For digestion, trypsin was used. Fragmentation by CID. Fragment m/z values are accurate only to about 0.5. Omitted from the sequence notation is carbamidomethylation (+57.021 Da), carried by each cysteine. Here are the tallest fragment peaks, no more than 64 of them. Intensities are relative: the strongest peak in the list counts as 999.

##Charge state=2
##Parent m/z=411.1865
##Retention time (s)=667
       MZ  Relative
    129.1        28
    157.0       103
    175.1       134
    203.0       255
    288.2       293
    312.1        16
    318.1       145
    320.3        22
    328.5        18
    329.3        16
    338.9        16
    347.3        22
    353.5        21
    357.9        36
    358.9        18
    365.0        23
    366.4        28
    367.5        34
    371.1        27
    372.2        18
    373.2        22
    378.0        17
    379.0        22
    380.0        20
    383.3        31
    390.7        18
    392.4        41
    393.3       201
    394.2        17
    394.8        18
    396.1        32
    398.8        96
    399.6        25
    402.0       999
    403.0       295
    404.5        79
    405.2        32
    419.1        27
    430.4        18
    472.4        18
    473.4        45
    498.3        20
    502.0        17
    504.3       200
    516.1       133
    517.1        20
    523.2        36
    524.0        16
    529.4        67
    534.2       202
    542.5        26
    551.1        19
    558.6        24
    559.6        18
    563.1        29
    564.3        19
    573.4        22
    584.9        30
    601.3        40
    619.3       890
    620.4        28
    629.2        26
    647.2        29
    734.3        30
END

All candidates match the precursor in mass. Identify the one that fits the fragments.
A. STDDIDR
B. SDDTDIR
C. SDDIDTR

Candidate B, SDDTDIR. Totals of matched b and y ions: 6 for A, 12 for B and 9 for C.

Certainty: secure, 99%
Peak labels:
175.1: y1 or a2
203.0: b2
288.2: y2
318.1: b3
402.0: prec-H2O++
419.1: b4
504.3: y4
516.1: b5-H2O
517.1: b5-H2O isotope
534.2: b5
601.3: y5-H2O
619.3: y5
620.4: y5 isotope
629.2: b6-H2O
647.2: b6
734.3: y6